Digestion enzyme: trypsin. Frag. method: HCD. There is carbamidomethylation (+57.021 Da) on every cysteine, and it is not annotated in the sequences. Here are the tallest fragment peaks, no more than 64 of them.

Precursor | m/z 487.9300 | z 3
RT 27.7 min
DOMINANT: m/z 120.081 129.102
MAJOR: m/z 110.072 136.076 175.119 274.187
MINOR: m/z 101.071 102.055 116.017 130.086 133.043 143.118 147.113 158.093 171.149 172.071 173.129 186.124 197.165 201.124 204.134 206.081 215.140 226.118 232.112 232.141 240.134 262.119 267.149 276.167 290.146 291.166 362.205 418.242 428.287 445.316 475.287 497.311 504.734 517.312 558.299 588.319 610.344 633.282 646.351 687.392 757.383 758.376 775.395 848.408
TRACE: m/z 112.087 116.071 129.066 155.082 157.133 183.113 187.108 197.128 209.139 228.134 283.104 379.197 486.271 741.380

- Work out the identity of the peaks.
  102.055 immonium E, 129.102 y1-H2O, 130.086 y1-NH3, 133.043 immonium C(cam), 147.113 y1, 186.124 y2-H2O, 187.108 y2-NH3, 204.134 y2, 291.166 y3, 362.205 y4, 379.197 y8-H2O 2+, 428.287 b4, 475.287 y5, 588.319 b5, 646.351 y7, 687.392 b6, 757.383 y8-H2O, 775.395 y8

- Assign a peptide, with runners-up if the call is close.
  KSVICVEGNIASGK (99%)